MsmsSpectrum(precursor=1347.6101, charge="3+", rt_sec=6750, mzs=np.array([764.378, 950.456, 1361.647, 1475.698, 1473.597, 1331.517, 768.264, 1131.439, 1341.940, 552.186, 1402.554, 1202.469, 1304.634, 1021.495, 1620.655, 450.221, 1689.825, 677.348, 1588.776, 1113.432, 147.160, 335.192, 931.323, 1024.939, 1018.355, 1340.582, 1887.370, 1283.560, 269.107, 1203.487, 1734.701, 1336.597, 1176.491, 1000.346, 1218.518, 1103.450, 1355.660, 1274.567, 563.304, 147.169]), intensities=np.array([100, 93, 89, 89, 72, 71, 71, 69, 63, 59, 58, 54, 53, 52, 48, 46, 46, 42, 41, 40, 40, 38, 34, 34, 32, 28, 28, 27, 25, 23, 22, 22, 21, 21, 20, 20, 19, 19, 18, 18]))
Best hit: HMN(-17.03)ADTDYSIAEAAFNKGETAMTINGPWAWSNIDTSK (0.70)
Neutral mass: 4039.808 Da
Annotated peaks:
  269.107 b2
  335.192 y3
  450.221 y4
  552.186 b5
  563.304 y5
  677.348 y6
  764.378 y7
  768.264 b7
  931.323 b8
  950.456 y8
  1000.346 b9-H2O
  1018.355 b9
  1021.495 y9
  1024.939 b19(2+)
  1103.450 a10
  1113.432 b10-H2O
  1131.439 b10
  1176.491 b22(2+)
  1202.469 b11
  1218.518 b23-NH3(2+)
  1274.567 b24-H2O(2+)
  1283.560 b24(2+)
  1304.634 y11
  1331.517 b12
  1340.582 b25(2+)
  1341.940 parent-NH3(3+)
  1355.660 y25(2+)
  1361.647 y12
  1402.554 b13
  1473.597 b14
  1475.698 y13
  1588.776 y14
  1620.655 b15
  1689.825 y15
  1734.701 b16

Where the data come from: Taxon: Homo sapiens. Experimental condition: material: recombinant DNMT3A1 (1-427) in complex with H3Kc36me2 nucleosomes; treatment: EDC/sulfo-NHS cross-linking; extract: gel bands above DNMT3A1 1-427, tryptic digest. The peptides result from digestion with trypsin. Source instrument: Orbitrap Fusion Lumos.